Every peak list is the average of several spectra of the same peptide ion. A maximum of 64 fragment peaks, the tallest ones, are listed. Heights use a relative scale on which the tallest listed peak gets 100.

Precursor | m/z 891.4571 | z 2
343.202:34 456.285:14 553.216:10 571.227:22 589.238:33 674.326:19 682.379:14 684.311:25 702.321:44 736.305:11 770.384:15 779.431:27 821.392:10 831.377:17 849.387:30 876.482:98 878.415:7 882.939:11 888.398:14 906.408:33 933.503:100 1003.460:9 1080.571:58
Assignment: ELSGSDIFGPPPEIPAR
Confidence in the match: firm
Modified residues: none
Stretches of unproven order: E1-L2, S3-D6, P12-E13, P15-R17
Fragment assignments:
343.202	y_3
456.285	y_4
571.227	b_6-H2O
589.238	b_6
674.326	a_7
682.379	y_6
684.311	b_7-H2O
702.321	b_7
770.384	y_15(2+)
779.431	y_7
821.392	a_8
831.377	b_8-H2O
849.387	b_8
876.482	y_8
878.415	a_9
882.939	precursor-NH3(2+)
888.398	b_9-H2O
906.408	b_9
933.503	y_9
1003.460	b_10
1080.571	y_10

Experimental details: Sample: Zea mays. The peptide ions were fragmented by CID.